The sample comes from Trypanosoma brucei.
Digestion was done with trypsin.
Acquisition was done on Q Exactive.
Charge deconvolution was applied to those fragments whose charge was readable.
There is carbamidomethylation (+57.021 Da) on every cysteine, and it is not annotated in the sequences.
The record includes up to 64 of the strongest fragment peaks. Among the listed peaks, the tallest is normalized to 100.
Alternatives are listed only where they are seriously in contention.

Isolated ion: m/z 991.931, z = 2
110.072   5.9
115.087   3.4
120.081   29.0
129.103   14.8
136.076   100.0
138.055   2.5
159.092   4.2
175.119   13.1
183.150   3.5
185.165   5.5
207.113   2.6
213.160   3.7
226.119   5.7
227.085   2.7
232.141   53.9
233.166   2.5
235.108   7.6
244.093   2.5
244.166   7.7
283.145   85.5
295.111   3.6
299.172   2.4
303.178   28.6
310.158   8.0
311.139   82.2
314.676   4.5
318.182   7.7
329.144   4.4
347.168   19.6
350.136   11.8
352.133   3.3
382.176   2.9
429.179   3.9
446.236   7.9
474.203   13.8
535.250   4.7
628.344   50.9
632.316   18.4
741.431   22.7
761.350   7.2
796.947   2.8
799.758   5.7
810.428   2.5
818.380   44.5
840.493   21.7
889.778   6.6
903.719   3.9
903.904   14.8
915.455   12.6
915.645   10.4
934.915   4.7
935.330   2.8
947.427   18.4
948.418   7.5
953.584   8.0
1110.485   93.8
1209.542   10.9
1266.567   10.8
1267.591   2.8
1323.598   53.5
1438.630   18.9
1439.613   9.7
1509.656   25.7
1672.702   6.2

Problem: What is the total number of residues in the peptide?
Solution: Peptide length = 17 residues.

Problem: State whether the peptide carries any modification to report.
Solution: None to report.

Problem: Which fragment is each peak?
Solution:
- 120.081: imm(F)
- 136.076: imm(Y)
- 159.092: imm(W)
- 175.119: y1
- 207.113: int YA-CO
- 232.141: y2
- 235.108: int YA
- 244.093: int ADG
- 283.145: a2
- 311.139: b2
- 329.144: int DGGV
- 347.168: y3
- 350.136: int YAD
- 382.176: int FYA
- 446.236: y4
- 474.203: b3
- 632.316: y5
- 761.350: y6
- 818.380: y7
- 947.427: y8
- 1110.485: y9
- 1209.542: y10
- 1266.567: y11
- 1323.598: y12
- 1438.630: y13
- 1509.656: y14

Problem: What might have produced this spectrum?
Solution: YFYADGGVYEGEWVDGR
Conf.: 99%

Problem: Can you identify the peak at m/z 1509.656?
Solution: m/z 1509.656 = y14; the last 14 residues (ADGGVYEGEWVDGR), charge 1+.